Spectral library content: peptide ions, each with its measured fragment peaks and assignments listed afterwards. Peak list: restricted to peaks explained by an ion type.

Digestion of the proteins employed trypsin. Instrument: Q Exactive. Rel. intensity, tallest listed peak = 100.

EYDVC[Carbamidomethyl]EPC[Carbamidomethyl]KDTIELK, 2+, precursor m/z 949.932
102.056	14	a1
129.103	50	y1-H2O
130.087	36	y1-NH3
133.043	23	C(cam) immonium
136.076	32	Y immonium
147.113	52	y1
215.140	10	internal TI
230.096	13	internal PC[Carbamidomethyl]-CO
243.134	7	internal IE
258.091	32	internal PC[Carbamidomethyl]
260.106	6	internal VC[Carbamidomethyl]
260.198	50	y2
262.085	8	internal C[Carbamidomethyl]E-CO
265.119	55	a2
275.103	73	b2-H2O
279.097	10	internal YD
289.134	7	internal C[Carbamidomethyl]K
290.081	25	internal C[Carbamidomethyl]E
293.114	8	b2
371.230	33	y3-H2O
375.136	6	internal DVC[Carbamidomethyl]
386.188	30	internal PC[Carbamidomethyl]K
389.240	11	y3
390.131	91	b3-H2O
404.159	5	internal C[Carbamidomethyl]KD
408.141	60	b3
459.207	5	internal DTIE
479.216	11	a4
489.198	9	b4-H2O
501.214	18	internal PC[Carbamidomethyl]KD
502.325	6	y4
504.180	5	internal DVC[Carbamidomethyl]E
507.207	6	b4
602.262	19	internal PC[Carbamidomethyl]KDT
603.369	16	y5
715.345	22	internal PC[Carbamidomethyl]KDTI
718.403	13	y6
846.499	5	y7
1103.579	100	y9
1232.613	6	y10
1392.646	12	y11
Est. probability: 0.99